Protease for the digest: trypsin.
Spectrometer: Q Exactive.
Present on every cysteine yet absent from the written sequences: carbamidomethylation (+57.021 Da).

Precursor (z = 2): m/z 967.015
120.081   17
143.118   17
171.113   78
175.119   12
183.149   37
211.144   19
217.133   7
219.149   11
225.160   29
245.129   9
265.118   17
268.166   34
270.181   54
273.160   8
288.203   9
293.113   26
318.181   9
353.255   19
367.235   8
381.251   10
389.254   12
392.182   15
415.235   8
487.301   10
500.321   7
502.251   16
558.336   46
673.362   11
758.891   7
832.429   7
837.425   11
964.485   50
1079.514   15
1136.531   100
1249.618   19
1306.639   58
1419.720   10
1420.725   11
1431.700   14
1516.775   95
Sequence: VAVFPIGIGDQYDAAQLR (prob. 99%)
Mods: none | Molecular formula: C88H137N23O26 | Theoretical neutral mass: 1932.0105 Da | Matched intensity: 80% | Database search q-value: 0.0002 | Stretches of unproven order: V1-A2, Q11-Y12, A15-Q16
Identified fragments:
- 175.119: y1
- 288.203: y2
- 487.301: y4
- 558.336: y5
- 673.362: y6
- 964.485: y8
- 1079.514: y9
- 1136.531: y10
- 1249.618: y11
- 1306.639: y12
- 1419.720: y13
- 1516.775: y14
- 758.891: y14^2+
- 832.429: y15^2+
- 171.113: b2
- 270.181: b3
- 143.118: a2
- 183.149: internal PI-CO
- 211.144: internal PI
- 217.133: internal FP-CO
- 245.129: internal FP
- 268.166: internal PIG
- 318.181: internal AVF
- 381.251: internal PIGI
- 415.235: internal AVFP
- 120.081: immonium F
- 1420.725: y13 13C